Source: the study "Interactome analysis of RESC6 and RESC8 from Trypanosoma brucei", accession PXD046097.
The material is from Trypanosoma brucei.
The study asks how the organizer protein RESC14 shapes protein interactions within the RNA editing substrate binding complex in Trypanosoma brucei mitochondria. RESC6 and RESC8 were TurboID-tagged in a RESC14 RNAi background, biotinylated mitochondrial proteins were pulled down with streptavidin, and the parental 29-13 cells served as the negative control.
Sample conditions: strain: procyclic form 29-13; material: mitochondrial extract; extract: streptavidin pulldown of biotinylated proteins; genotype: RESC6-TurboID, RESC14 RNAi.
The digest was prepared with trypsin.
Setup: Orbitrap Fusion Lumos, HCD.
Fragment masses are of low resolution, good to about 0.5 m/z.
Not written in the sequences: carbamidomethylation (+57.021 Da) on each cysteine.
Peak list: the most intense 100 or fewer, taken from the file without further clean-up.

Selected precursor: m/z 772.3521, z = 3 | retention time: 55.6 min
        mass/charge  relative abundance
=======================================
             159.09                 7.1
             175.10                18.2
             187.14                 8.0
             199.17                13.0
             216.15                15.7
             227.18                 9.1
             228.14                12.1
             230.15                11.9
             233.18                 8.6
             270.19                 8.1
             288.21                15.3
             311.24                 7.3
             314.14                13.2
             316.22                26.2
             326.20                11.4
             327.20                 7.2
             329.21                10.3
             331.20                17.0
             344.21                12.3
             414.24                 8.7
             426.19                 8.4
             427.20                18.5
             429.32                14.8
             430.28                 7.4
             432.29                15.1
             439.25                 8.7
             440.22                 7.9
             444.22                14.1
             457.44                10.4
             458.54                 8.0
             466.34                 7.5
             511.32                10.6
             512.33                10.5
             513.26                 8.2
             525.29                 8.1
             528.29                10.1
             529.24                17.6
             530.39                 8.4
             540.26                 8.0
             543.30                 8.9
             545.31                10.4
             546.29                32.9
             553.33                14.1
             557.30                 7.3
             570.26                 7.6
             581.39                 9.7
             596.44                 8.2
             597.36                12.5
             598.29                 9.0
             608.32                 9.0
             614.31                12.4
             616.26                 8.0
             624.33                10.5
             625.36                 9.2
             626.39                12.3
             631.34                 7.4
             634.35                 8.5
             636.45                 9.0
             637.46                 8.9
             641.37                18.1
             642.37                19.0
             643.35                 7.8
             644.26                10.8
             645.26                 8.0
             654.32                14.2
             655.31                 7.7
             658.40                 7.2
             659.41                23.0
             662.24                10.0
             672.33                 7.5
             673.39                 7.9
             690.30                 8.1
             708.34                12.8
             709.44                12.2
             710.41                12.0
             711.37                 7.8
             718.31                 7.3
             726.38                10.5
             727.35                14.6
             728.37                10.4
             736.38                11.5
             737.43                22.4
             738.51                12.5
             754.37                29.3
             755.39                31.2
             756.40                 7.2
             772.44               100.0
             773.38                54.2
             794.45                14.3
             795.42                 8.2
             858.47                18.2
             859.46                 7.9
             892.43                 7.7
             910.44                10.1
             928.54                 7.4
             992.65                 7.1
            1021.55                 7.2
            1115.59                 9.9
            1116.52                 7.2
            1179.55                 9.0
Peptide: IGTEDYCALLGTYGM[Oxidation]TSQYR
P(correct): 0.90
Molecular formula: C99H151N25O35S2; Calculated mass: 2314.0246 Da; Precursor mass error: +4.3 ppm; Matched intensity: 10%; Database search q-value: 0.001; From protein: Pentacotripeptide-repeat region of PRORP domain-containing protein (Tb09.211.3720, Q38DD7); Protein's organism: Trypanosoma brucei
Annotation:
y1	175.10
y3	466.34
y4	553.33
b11^2+	597.36
y5	654.32
y5 13C	655.31
y7	858.47
y7 13C	859.46
b8	910.44
y8	1021.55
y10	1179.55